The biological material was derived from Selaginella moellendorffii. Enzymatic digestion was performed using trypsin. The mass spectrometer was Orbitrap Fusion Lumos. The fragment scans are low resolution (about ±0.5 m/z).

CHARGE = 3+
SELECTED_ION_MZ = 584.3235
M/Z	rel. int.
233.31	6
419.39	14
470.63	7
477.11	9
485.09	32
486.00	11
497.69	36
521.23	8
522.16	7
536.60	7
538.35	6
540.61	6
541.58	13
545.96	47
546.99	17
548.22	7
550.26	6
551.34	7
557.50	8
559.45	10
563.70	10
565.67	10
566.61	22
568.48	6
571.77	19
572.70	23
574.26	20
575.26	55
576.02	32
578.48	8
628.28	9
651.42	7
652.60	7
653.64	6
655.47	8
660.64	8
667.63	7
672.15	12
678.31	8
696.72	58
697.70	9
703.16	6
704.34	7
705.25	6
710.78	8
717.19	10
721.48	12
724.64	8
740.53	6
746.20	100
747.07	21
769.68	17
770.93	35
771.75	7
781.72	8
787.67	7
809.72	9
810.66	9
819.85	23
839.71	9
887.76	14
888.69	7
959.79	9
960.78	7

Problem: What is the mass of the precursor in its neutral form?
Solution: From (m/z − 1.00728) × 3 we get 1749.949 Da.

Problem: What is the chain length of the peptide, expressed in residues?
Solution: A total of 14 residues.

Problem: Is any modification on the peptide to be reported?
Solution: No modification to report.

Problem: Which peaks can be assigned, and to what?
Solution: 651.42: y5 | 563.70: y9^2 | 628.28: y10^2 +Q | 696.72: y11^2 +H | 746.20: y12^2 +V | 497.69: y12^3 | 819.85: y13^2 +F | 678.31: b6-H2O | 233.31: a2 | 578.48: prec-H2O^3

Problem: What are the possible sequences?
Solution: LFVHQAIYKDFIEK
How sure: probable